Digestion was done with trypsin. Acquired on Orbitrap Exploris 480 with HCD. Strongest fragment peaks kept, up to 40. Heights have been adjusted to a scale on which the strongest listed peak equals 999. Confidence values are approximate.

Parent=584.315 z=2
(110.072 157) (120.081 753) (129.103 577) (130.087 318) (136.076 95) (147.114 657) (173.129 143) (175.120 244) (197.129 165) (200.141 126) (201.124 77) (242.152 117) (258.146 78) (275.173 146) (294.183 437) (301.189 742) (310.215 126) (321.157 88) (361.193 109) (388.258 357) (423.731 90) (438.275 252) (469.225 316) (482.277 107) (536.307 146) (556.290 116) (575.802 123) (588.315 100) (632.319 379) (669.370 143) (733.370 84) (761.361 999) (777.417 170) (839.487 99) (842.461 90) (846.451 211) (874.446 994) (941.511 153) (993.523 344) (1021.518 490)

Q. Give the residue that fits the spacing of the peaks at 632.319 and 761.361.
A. That is a gap of 129.042, so it matches glutamate (E) (residue mass 129.043).

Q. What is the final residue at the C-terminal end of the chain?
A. Lysine, K.

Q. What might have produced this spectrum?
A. VNRFDELFK, 99%

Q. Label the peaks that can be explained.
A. 147.11 -> y1 +K; 294.18 -> y2 +F; 536.31 -> y4 +EL; 632.32 -> b5; 761.36 -> b6 +E; 874.45 -> b7 +L; 1021.52 -> b8 +F; 129.10 -> y1-H2O; 130.09 -> y1-NH3; 733.37 -> a6; 846.45 -> a7; 993.52 -> a8; 575.80 -> prec-NH3²⁺; 120.08 -> imm F

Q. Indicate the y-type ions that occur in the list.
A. y1, y2 and y4.

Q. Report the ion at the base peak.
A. The peak at m/z 761.361 is b6: the first 6 residues (VNRFDE), charge 1+.

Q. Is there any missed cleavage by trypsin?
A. missed=1; after R3.